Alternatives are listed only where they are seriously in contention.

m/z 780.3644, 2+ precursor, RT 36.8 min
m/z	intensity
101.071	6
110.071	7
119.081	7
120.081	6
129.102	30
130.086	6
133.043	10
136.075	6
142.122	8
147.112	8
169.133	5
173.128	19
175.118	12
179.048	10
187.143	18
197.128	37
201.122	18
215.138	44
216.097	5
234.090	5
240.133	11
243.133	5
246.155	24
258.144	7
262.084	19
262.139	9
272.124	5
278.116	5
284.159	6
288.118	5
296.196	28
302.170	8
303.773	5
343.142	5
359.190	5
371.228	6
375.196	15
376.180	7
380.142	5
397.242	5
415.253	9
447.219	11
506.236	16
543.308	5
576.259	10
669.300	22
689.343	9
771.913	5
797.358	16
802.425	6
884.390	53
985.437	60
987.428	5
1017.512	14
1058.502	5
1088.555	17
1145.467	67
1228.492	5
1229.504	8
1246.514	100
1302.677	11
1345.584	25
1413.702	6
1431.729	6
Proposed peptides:
* LTVTC(+57.02)TSQYMEAR | almost certain
Monoisotopic mass: 1558.7120 Da
Mass error: +1.5 ppm
Matched intensity: 69%
Protein: ZP domain-containing protein-like (LOC116286477, A0A6P8H8V9)
Precursor neutral mass: 1558.714 Da
Annotated peaks: 101.071 = Imm-Q | 133.043 = Imm-C(cam) | 136.075 = Imm-Y | 173.128 = internal TV-CO | 175.118 = y1 | 187.143 = a2 | 197.128 = b2-H2O | 201.122 = internal TV | 215.138 = b2 | 216.097 = internal SQ | 234.090 = internal TC(+57.02)-CO | 246.155 = y2 | 262.084 = internal TC(+57.02) | 284.159 = internal TVT-H2O | 296.196 = b3-H2O | 302.170 = internal TVT | 375.196 = y3 | 397.242 = b4-H2O | 415.253 = b4 | 506.236 = y4 | 669.300 = y5 | 797.358 = y6 | 884.390 = y7 | 985.437 = y8 | 1145.467 = y9 | 1246.514 = y10 | 1345.584 = y11

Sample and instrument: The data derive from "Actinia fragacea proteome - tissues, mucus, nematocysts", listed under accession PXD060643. Origin (species): Actinia fragacea. The protease here was trypsin. MS instrument: Q Exactive HF.